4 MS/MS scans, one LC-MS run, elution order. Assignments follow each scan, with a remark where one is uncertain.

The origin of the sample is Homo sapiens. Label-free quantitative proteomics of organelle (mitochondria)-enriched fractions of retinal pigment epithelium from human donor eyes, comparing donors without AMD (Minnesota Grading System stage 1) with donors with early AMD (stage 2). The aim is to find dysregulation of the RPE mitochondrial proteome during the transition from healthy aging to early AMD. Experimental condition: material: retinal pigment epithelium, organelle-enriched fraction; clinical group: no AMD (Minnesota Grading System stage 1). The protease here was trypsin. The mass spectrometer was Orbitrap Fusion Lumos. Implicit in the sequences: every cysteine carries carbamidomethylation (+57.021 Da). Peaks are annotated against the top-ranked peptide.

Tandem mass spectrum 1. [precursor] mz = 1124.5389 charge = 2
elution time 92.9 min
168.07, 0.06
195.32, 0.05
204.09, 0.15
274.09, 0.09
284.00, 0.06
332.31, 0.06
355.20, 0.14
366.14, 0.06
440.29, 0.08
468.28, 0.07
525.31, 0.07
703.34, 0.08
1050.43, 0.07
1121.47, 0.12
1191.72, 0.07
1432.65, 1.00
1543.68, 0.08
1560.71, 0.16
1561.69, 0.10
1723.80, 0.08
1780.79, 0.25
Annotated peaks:
y9	1050.43
y10 +A	1121.47
y13 +PTL	1432.65
y14 +Q	1560.71
y16 +GY	1780.79
b5	468.28
b6 +G	525.31
y14-NH3	1543.68
int. PSAV	355.20
Rank 1: IPSAVGYQPTLATD[Dehydrated]MGTMQER - long shot; alternatively IPSAVGYQPTLAT[Dehydrated]DMGTMQER - long shot; alternatively IPSAVGYQPTLATDMGT[Dehydrated]MQER - long shot

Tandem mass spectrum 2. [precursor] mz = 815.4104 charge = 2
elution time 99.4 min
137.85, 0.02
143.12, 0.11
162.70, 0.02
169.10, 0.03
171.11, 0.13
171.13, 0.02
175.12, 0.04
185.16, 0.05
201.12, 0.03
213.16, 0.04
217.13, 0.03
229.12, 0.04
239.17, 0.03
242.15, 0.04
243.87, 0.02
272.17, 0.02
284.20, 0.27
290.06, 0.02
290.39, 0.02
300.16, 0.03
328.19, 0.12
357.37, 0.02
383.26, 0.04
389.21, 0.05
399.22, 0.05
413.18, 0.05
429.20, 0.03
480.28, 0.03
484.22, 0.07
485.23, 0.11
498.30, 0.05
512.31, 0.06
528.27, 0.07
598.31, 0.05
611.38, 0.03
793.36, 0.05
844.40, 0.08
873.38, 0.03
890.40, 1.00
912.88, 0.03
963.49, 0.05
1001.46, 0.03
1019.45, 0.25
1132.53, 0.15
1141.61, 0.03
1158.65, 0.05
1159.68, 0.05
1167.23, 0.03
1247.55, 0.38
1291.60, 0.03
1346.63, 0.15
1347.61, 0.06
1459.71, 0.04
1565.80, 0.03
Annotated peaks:
y1 +R	175.12
y3 +S[Formyl]V	389.21
y7	793.36
y8 +P	890.40
y9 +E	1019.45
y10 +L	1132.53
y11 +D	1247.55
y12 +V	1346.63
y13 +L	1459.71
b2 +AV	171.11
b3 +L	284.20
b4 +V	383.26
b5 +D	498.30
b6 +L	611.38
y8-NH3	873.38
b5-H2O	480.28
a2	143.12
int. VL-CO	185.16
int. DL-CO	201.12
int. VL	213.16
int. DL	229.12
int. LVD	328.19
Rank 1: AVLVDLEPGTMDS[Formyl]VR - very likely
PTMs: formylation on S13

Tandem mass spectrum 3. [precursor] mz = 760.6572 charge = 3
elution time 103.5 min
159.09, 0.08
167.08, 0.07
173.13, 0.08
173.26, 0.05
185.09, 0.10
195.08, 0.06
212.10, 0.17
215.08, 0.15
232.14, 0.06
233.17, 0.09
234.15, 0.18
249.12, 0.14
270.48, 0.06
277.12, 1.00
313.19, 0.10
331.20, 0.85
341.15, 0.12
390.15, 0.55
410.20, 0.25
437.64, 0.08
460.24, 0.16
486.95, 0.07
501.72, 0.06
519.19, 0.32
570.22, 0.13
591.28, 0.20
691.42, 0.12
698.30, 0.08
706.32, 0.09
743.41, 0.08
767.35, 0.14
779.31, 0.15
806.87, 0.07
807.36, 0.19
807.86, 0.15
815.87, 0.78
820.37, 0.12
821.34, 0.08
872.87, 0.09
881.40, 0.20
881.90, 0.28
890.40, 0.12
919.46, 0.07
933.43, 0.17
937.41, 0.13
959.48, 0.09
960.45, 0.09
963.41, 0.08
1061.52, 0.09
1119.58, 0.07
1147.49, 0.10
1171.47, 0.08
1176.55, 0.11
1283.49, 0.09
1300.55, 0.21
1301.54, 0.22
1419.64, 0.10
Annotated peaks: -
Rank 1: not identified

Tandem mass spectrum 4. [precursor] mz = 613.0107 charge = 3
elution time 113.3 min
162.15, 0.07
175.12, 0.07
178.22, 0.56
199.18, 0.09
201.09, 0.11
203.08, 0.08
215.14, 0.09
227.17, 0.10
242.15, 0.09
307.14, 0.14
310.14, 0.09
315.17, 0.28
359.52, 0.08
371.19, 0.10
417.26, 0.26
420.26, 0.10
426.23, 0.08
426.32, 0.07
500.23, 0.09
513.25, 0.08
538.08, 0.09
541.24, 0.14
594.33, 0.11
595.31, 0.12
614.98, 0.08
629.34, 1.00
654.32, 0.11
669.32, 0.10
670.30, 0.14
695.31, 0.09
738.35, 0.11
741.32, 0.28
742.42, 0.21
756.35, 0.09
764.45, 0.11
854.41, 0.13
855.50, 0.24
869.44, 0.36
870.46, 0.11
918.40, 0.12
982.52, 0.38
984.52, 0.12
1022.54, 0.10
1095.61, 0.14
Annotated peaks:
y1 +R	175.12
y3 +KN	417.26
y5 +PD	629.34
y5^2	315.17
y6 +L	742.42
y7 +L	855.50
y13^2	764.45
b3 +PPD	310.14
b6 +PYV	669.32
b7 +S	756.35
b8 +L	869.44
b9 +L	982.52
b10 +L	1095.61
b7-H2O	738.35
int. LL-CO	199.18
int. LL	227.17
Rank 1: PPDPYVSLLLLPDKNR - near certain
PTMs: none
Species: Homo sapiens